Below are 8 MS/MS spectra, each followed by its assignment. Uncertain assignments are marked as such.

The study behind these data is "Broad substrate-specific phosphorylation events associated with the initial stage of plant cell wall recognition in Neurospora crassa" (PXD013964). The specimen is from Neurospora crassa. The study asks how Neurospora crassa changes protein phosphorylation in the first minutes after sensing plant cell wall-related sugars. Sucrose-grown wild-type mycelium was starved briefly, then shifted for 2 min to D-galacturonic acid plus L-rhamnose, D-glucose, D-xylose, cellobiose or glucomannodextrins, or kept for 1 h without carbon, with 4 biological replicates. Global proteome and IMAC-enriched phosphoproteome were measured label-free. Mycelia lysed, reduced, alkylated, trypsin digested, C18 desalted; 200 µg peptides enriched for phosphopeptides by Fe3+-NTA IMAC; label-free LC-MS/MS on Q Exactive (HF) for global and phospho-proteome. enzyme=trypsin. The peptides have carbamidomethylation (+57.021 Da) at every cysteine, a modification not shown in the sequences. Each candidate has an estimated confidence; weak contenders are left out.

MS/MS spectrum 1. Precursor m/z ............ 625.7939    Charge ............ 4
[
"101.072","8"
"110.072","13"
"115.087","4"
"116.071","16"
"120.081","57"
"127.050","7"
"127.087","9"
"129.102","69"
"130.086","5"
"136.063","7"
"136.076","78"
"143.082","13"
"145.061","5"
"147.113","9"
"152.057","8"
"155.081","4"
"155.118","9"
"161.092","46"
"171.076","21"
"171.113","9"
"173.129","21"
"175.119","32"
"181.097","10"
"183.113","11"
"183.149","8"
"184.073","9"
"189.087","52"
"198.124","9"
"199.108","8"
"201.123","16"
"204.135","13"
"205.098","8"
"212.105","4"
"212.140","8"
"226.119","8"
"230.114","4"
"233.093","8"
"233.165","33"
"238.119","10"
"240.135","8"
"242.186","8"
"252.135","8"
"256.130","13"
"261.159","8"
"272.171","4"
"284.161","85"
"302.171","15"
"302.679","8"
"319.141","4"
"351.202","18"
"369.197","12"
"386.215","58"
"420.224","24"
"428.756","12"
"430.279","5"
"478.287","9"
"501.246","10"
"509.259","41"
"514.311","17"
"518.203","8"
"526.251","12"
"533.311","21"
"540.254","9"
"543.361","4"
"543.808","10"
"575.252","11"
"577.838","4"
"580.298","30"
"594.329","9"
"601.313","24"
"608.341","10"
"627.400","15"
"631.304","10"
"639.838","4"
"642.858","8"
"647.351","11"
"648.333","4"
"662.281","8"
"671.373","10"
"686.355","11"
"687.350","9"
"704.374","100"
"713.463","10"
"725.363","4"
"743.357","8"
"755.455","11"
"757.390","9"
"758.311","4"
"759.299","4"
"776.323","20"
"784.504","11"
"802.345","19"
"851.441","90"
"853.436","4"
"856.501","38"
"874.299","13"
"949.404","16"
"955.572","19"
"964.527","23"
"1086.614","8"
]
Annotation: 175.119 is y1+ +R; 386.215 is y3+ +PN; 514.311 is y4+ +K; 627.400 is y5+ +L; 755.455 is y6+ +Q; 856.501 is y7+ +T; 428.756 is y7++; 955.572 is y8+ +V; 478.287 is y8++; 1086.614 is y9+ +M; 543.808 is y9++; 594.329 is y10++ +T; 642.858 is y11++ +P; 671.373 is y12++ +G; 757.390 is y14++ +GD; 648.333 is y18+++; 874.299 is b7+; 198.124 is b2-H3PO4+; 575.252 is b5-H3PO4+; 662.281 is b6-H3PO4+; 776.323 is b7-H3PO4+; 238.119 is internal GPT-H2O; 256.130 is internal GPT; 101.072 is imm. Q; 120.081 is imm. F
Interpretation: KS[Phospho]FDDSNLGDGPTMVTQLKPNR
Match probability: 55%
Close rivals: KSFDDS[Phospho]NLGDGPTMVTQLKPNR, 40%
Organism: Neurospora crassa

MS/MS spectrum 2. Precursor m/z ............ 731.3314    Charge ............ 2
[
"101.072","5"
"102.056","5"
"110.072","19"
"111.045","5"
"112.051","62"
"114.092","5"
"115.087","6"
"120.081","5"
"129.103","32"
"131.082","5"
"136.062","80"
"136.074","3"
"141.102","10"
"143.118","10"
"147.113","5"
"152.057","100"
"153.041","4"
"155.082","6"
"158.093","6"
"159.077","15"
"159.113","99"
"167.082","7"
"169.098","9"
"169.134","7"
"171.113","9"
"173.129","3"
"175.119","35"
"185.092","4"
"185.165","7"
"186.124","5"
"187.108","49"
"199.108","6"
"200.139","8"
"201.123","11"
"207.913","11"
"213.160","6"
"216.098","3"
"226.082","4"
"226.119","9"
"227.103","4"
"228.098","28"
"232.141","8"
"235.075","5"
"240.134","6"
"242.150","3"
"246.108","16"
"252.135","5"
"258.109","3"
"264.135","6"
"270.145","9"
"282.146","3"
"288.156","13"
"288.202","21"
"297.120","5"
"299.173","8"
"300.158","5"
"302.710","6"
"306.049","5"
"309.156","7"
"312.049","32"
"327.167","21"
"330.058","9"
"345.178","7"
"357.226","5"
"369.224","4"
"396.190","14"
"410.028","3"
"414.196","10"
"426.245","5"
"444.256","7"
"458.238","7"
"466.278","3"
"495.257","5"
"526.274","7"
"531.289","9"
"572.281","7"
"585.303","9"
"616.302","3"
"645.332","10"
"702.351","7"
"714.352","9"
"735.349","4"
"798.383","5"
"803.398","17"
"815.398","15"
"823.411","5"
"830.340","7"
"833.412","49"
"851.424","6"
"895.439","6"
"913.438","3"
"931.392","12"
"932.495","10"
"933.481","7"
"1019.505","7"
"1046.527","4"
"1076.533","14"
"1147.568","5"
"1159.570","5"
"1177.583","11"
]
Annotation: 175.119 is y1+ +R; 288.202 is y2+ +L; 830.340 is y7+; 931.392 is y8+ +T; 187.108 is b2+ +SV; 288.156 is b3+ +T; 345.178 is b4+ +G; 833.412 is b9+; 158.093 is y1-NH3+; 357.226 is y3-H3PO4+; 444.256 is y4-H3PO4+; 531.289 is y5-H3PO4+; 645.332 is y6-H3PO4+; 1019.505 is y10-H3PO4+; 1076.533 is y11-H3PO4+; 1177.583 is y12-H3PO4+; 169.098 is b2-H2O+; 270.145 is b3-H2O+; 327.167 is b4-H2O+; 414.196 is b5-H2O+; 815.398 is b9-H2O+; 159.113 is a2+; 228.098 is internal TGS-H2O; 246.108 is internal TGS
Interpretation: SVTGSVTSNSSS[Phospho]LR
Match probability: 60%
Close rivals: SVTGSVTS[Phospho]NSSSLR, 30%; SVTGSVTSNSS[Phospho]SLR, 5%
Organism: Neurospora crassa

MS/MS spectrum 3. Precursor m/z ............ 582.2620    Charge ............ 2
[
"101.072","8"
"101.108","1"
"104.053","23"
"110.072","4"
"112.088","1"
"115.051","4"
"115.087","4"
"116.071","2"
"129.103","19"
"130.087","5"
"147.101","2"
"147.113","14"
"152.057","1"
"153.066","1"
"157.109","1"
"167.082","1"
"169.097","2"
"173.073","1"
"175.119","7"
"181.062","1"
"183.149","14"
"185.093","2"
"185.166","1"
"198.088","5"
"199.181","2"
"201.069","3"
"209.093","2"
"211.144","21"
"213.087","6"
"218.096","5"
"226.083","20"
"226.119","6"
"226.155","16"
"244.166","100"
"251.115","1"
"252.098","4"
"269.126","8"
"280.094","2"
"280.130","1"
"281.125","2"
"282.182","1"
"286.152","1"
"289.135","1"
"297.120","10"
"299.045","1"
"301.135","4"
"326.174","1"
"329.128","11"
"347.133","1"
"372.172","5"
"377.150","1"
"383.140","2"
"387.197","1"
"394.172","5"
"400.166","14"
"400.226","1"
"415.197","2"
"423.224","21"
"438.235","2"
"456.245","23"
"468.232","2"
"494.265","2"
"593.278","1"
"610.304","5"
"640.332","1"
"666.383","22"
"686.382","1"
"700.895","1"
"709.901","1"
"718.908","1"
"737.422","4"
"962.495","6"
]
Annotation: 147.113 is y1+ +K; 244.166 is y2+ +P; 456.245 is y4+ +PD; 666.383 is y6+ +PL; 737.422 is y7+ +A; 299.045 is b2+ +MS[Phospho]; 129.103 is y1-H2O+; 130.087 is y1-NH3+; 226.155 is y2-H2O+; 438.235 is y4-H2O+; 201.069 is b2-H3PO4+; 329.128 is b3-H3PO4+; 400.166 is b4-H3PO4+; 610.304 is b6-H3PO4+; 169.097 is internal AP; 183.149 is internal PL-CO; 185.093 is internal PD-CO; 211.144 is internal PL; 213.087 is internal PD; 282.182 is internal APL; 326.174 is internal LPD; 423.224 is internal PLPD; 101.072 is imm. Q; 101.108 is imm. K; 104.053 is imm. M
Interpretation: MS[Phospho]QAPLPDPK
Match probability: 99%
PTMs: phosphorylation on S2; Intensity explained: 71%; Organism: Neurospora crassa

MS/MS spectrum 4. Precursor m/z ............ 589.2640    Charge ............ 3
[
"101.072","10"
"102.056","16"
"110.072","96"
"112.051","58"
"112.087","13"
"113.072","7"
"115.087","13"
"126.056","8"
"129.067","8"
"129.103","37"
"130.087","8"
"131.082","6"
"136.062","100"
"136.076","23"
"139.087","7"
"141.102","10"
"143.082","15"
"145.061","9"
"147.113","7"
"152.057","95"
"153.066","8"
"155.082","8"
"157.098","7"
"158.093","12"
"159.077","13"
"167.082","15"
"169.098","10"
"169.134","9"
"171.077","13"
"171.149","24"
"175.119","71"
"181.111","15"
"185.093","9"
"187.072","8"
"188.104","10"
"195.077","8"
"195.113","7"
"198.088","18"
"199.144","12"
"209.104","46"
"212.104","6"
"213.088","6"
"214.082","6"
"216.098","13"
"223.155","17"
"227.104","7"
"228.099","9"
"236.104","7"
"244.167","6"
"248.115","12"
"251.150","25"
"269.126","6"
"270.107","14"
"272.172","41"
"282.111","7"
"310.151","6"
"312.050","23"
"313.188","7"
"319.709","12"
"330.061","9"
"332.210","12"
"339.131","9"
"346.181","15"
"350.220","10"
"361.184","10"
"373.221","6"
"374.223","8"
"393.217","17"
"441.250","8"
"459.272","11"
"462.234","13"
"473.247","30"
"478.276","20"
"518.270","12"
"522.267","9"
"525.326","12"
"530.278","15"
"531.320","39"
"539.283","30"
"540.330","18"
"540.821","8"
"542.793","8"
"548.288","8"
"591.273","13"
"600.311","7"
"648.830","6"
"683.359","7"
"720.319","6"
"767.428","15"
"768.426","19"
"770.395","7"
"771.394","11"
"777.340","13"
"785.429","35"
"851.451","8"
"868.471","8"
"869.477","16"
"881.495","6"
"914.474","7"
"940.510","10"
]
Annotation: 175.119 is y1+ +R; 473.247 is y4+ +PNS; 785.429 is y7+ +PSK; 393.217 is y7++; 914.474 is y8+ +E; 542.793 is y10++ +GL; 600.311 is y11++ +D; 648.830 is y12++ +P; 145.061 is b2+ +GS; 216.098 is b3+ +A; 158.093 is y1-NH3+; 198.088 is b3-H2O+; 188.104 is a3+; 102.056 is imm. E; 112.087 is imm. R-NH3
Interpretation: GSASS[Phospho]PDGLEPSKPNSR
Match probability: 75%
Close rivals: GSAS[Phospho]SPDGLEPSKPNSR, 25%
Organism: Neurospora crassa

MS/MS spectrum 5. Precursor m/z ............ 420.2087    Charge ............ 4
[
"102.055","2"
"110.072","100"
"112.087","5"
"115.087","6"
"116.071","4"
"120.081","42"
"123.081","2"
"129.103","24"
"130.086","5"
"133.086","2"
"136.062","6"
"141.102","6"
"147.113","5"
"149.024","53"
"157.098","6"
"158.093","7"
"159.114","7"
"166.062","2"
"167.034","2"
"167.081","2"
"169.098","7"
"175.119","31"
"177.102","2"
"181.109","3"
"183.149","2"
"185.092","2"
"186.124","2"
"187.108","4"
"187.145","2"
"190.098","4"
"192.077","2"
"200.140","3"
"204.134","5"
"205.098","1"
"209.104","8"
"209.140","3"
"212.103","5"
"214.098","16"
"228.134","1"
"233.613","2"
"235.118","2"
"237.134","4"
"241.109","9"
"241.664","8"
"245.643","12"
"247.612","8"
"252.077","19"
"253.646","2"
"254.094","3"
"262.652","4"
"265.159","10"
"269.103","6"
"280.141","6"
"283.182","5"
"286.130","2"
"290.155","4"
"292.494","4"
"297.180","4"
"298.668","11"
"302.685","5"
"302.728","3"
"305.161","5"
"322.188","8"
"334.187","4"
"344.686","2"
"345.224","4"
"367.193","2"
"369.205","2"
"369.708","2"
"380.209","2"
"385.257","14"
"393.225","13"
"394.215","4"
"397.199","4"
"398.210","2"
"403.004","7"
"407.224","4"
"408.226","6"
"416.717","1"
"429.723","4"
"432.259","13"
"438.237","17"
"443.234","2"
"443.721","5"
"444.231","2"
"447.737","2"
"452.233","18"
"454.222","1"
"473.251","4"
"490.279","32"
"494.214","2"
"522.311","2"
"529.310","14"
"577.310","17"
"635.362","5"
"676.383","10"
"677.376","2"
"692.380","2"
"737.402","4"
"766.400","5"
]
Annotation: 175.119 is y1+ +R; 385.257 is y3+ +PL; 522.311 is y4+ +H; 297.180 is y5++ +A; 737.402 is y7+ +GS; 369.205 is y7++; 158.093 is y1-NH3+; 110.072 is imm. H; 112.087 is imm. R-NH3
Interpretation: RKGSVM[Oxidation]S[Phospho]VGSAHPLR
Match probability: 55%
Close rivals: RKGS[Phospho]VM[Oxidation]SVGSAHPLR, 20%; something unlisted, 25%

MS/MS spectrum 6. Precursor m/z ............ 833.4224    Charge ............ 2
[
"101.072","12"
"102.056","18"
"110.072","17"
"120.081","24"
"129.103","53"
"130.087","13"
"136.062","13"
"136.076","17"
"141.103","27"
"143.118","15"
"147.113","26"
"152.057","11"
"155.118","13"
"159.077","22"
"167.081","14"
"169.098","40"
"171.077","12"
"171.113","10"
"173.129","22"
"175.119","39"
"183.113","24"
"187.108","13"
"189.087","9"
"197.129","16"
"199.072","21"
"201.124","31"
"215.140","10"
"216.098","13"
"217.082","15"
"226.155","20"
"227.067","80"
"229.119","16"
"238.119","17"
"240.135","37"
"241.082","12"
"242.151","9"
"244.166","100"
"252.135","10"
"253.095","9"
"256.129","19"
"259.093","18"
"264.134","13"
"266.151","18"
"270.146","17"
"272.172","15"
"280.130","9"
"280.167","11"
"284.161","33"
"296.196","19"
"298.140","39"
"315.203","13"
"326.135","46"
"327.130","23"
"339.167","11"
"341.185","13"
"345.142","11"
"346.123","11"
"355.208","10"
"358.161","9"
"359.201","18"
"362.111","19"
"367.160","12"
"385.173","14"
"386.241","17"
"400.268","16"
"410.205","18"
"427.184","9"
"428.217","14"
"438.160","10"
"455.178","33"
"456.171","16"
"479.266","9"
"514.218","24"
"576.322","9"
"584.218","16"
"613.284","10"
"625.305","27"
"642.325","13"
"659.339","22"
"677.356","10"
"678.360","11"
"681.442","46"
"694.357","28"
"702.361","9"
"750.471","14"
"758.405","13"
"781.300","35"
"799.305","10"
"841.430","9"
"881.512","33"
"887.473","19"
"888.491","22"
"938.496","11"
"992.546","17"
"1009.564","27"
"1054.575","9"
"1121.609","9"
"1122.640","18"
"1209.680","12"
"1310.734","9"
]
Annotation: 147.113 is y1+ +K; 244.166 is y2+ +P; 400.268 is y3+ +R; 681.442 is y6+ +PAL; 159.077 is b2+ +AS; 129.103 is y1-H2O+; 130.087 is y1-NH3+; 226.155 is y2-H2O+; 750.471 is y7-H3PO4+; 881.512 is y8-H3PO4+; 1009.564 is y9-H3PO4+; 1122.640 is y10-H3PO4+; 1209.680 is y11-H3PO4+; 1310.734 is y12-H3PO4+; 240.135 is b3-H2O+; 341.185 is b4-H2O+; 428.217 is b5-H2O+; 101.072 is imm. Q
Interpretation: ASVTSIQMS[Phospho]PALRPK
Match probability: 99%
PTMs: phosphorylation on S9; Intensity explained: 25%; Organism: Neurospora crassa

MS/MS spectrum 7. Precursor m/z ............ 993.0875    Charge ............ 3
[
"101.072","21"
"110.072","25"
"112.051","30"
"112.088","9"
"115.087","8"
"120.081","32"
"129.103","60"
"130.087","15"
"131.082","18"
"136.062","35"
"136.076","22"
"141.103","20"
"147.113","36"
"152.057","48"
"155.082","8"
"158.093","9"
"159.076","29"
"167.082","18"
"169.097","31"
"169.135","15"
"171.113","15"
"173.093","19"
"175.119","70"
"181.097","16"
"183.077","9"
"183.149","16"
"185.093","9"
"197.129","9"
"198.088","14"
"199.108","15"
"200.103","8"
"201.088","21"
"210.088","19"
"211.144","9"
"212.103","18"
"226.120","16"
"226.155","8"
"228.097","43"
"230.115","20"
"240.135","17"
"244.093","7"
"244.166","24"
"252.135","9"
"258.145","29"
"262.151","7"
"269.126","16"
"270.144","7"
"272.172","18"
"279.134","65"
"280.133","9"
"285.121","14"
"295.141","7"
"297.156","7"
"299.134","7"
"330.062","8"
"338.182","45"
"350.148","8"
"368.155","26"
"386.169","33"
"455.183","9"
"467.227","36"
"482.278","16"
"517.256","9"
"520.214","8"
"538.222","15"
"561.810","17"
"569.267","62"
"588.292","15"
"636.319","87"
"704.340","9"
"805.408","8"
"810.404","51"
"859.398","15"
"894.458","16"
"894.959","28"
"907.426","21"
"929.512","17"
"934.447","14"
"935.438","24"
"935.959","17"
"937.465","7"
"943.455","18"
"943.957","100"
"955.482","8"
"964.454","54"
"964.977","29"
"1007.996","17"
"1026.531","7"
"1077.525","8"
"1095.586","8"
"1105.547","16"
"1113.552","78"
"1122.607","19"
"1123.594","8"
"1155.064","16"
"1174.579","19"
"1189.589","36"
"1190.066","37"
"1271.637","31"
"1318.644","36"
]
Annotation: 175.119 is y1+ +R; 338.182 is y2+ +Y; 467.227 is y3+ +E; 907.426 is y7+; 964.454 is y8+ +G; 1077.525 is y9+ +L; 1174.579 is y10+ +P; 1271.637 is y11+ +P; 636.319 is y11++; 935.959 is y17++; 1007.996 is y19++ +SG; 1113.552 is y21++ +PN; 159.076 is b2+ +SA; 158.093 is y1-NH3+; 955.482 is y18-H2O++; 1155.064 is y22-H3PO4++; 228.097 is b3-H3PO4+; 285.121 is b4-H3PO4+; 386.169 is b5-H3PO4+; 131.082 is a2+; 252.135 is internal PAT-H2O; 270.144 is internal PAT; 299.134 is internal PNS; 112.088 is imm. R-NH3; 136.076 is imm. Y
Interpretation: SAS[Phospho]GTST[Phospho]PNSGSSRPATPPLGPVEDEYR
Match probability: 60%
Close rivals: SASGTS[Phospho]T[Phospho]PNSGSSRPATPPLGPVEDEYR, 15%; SASGT[Phospho]ST[Phospho]PNSGSSRPATPPLGPVEDEYR, 10%; S[Phospho]ASGTST[Phospho]PNSGSSRPATPPLGPVEDEYR, 5%
Organism: Neurospora crassa

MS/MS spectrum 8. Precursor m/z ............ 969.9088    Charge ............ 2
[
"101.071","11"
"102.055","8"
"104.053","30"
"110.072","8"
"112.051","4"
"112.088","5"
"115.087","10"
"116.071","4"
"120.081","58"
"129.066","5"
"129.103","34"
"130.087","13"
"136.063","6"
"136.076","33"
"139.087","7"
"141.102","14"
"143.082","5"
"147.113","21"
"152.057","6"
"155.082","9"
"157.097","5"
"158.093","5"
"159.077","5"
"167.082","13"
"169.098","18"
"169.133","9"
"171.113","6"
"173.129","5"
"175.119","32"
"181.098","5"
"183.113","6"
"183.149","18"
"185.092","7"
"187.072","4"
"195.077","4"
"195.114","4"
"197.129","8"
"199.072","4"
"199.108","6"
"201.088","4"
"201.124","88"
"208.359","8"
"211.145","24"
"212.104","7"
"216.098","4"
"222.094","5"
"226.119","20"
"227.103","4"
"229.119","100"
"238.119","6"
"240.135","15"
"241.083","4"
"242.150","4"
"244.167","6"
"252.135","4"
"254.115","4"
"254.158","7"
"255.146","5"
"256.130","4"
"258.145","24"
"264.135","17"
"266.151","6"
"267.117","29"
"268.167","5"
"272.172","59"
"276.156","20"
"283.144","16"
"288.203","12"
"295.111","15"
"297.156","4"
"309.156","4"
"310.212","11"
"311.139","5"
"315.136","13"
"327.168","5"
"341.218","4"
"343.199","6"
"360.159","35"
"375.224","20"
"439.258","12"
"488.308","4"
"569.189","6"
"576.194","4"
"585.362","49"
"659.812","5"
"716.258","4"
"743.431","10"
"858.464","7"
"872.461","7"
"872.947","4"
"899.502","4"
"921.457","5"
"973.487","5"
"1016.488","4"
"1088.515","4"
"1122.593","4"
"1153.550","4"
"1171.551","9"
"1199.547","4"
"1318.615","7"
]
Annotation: 147.113 is y1+ +K; 276.156 is y2+ +E; 375.224 is y3+ +V; 488.308 is y4+ +L; 585.362 is y5+ +P; 743.431 is y7+ +GT; 858.464 is y8+ +D; 973.487 is y9+ +D; 1088.515 is y10+ +D; 229.119 is b2+ +DI; 360.159 is b3+ +M; 129.103 is y1-H2O+; 130.087 is y1-NH3+; 258.145 is y2-H2O+; 1171.551 is y11-H3PO4+; 1318.615 is y12-H3PO4+; 659.812 is y12-H3PO4++; 201.124 is a2+; 159.077 is internal GT; 171.113 is internal TP-CO; 181.098 is internal TP-H2O; 183.149 is internal PL-CO; 199.108 is internal TP; 211.145 is internal PL; 238.119 is internal GTP-H2O; 256.130 is internal GTP; 267.117 is internal MY-CO; 283.144 is internal YF-CO; 295.111 is internal MY; 310.212 is internal PLV; 311.139 is internal YF; 439.258 is internal PLVE; 102.055 is imm. E; 104.053 is imm. M; 120.081 is imm. F; 136.076 is imm. Y
Interpretation: DIMYFT[Phospho]DDDGTPLVEK
Match probability: 99%
PTMs: phosphorylation on T6; Intensity explained: 60%; Organism: Neurospora crassa